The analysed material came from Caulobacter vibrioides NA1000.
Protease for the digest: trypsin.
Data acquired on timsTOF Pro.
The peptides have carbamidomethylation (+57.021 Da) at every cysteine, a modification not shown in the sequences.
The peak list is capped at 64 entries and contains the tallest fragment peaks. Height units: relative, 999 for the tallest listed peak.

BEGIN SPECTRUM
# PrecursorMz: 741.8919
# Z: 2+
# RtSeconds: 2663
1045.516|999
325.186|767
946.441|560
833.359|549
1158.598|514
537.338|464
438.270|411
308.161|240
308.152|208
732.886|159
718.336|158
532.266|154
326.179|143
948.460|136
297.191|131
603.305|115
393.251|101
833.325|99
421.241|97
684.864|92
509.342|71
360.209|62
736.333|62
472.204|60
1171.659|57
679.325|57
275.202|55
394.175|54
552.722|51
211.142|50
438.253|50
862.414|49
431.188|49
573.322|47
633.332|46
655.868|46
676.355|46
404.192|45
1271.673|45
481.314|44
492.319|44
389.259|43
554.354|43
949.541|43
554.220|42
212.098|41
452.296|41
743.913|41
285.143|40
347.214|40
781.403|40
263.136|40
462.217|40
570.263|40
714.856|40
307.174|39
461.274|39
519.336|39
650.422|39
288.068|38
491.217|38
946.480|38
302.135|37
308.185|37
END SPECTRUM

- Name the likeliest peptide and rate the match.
  NPLIVLDDADLER
Confidence: secure
Competing matches: none found

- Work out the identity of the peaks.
  y4 532.266, y5 603.305, y6 718.336, y7 833.359, y8 946.441, y9 1045.516, y10 1158.598, y11 1271.673, y12++ 684.864, b3 325.186, b4 438.270, b5 537.338, b6 650.422, y12-NH3++ 676.355, b3-H2O 307.174, b3-NH3 308.161, b4-NH3 421.241, b5-H2O 519.336, a3 297.191, a5 509.342, precursor-H2O++ 732.886, internal-PL 211.142

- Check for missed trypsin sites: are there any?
  No site was missed.